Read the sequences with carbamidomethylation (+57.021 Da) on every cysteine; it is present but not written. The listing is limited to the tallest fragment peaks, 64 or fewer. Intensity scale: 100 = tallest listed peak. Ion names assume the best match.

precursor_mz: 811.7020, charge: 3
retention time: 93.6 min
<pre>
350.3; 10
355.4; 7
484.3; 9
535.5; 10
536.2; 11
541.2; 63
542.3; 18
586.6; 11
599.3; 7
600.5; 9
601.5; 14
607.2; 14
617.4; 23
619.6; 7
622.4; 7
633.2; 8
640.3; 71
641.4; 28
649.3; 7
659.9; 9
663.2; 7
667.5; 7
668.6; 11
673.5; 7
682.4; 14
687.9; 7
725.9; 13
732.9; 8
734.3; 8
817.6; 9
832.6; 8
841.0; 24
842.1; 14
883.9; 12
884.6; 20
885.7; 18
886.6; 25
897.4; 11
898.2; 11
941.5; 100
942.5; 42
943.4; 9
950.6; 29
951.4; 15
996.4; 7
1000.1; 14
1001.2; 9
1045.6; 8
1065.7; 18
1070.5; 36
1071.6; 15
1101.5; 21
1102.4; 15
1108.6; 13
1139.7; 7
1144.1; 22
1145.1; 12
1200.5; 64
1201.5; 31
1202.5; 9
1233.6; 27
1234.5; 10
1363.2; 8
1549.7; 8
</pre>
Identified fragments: 484.3 [y(4)+]; 541.2 [y(5)+]; 542.3 [y(5)+ iso1]; 617.4 [y(11)++]; 622.4 [y(6)-H2O+]; 640.3 [y(6)+]; 641.4 [y(6)+ iso1]; 663.2 [b(6)+]; 673.5 [b(12)-H2O++]; 682.4 [b(12)++]; 817.6 [y(15)++]; 841.0 [b(15)++]; 884.6 [y(8)+]; 897.4 [b(16)++]; 941.5 [y(9)+]; 942.5 [y(9)+ iso1]; 950.6 [y(17)++]; 1000.1 [y(18)++]; 1065.7 [y(19)++]; 1070.5 [y(10)+]; 1071.6 [y(10)+ iso1]; 1101.5 [b(10)+]; 1102.4 [b(10)+ iso1]; 1108.6 [b(20)++]; 1144.1 [b(21)++]; 1200.5 [b(11)+]; 1201.5 [b(11)+ iso1]; 1233.6 [y(11)+]; 1234.5 [y(11)+ iso1]; 1549.7 [b(14)+]
Peptide call: GVM[Oxidation]MVEHGDEVYEGMIVGEHAK 85%; or GVMM[Oxidation]VEHGDEVYEGMIVGEHAK 15%
Mods: oxidation on M3
Chemical formula: C103H161N27O35S3
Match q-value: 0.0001
Protein match: Large ribosomal subunit assembly factor BipA (typA, Q6MRF0)
Organism: Bdellovibrio bacteriovorus
Residues whose order the peaks leave open: G1-M3, G8-E10, E19-H20

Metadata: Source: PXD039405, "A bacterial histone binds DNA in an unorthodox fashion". Sample details: organism: Bdellovibrio bacteriovorus; material: cells; extract: sucrose gradient top fraction (soluble cytosolic proteins); method: LTQ Orbitrap Velos, CID, 120 min stepped gradient. Protein digestion was performed with trypsin. The technique used to fragment the peptides was CID. MS2 resolution: low (0.5 m/z tolerance).